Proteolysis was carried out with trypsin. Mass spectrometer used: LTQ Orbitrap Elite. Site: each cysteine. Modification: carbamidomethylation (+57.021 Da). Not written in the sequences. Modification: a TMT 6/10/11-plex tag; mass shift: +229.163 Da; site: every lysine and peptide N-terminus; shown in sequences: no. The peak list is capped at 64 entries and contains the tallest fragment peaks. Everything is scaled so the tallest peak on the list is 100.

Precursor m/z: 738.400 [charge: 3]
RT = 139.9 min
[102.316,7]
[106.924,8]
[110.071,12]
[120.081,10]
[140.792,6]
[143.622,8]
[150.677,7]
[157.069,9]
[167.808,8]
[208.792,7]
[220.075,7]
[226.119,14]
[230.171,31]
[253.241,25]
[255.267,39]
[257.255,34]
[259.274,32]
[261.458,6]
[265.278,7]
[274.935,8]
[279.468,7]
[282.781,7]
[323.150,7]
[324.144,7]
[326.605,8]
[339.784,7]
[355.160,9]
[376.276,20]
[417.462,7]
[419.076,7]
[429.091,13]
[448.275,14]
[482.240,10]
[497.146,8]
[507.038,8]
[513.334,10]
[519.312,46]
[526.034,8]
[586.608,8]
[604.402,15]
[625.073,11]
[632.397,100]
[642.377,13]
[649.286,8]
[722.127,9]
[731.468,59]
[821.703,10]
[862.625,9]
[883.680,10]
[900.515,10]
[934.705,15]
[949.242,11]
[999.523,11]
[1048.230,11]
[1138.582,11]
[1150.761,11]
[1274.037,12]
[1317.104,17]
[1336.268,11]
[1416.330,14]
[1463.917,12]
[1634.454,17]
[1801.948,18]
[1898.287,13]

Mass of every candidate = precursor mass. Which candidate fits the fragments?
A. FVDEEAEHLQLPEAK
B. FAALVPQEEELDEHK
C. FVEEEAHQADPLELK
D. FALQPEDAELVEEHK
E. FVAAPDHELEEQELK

B, FAALVPQEEELDEHK. Matched b and y ions stand at 1 for A, 8 for B, 1 for C, 4 for D and 1 for E.

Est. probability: 99%
Assigned peaks: imm H = 110.071 | imm F = 120.081 | tag ion = 230.171 | internal PQE = 355.160 | y1+ = 376.276 | b2+ = 448.275 | y2+ = 513.334 | b3+ = 519.312 | a4+ = 604.402 | b4+ = 632.397 | y3+ = 642.377 | b5+ = 731.468 | y6+ = 999.523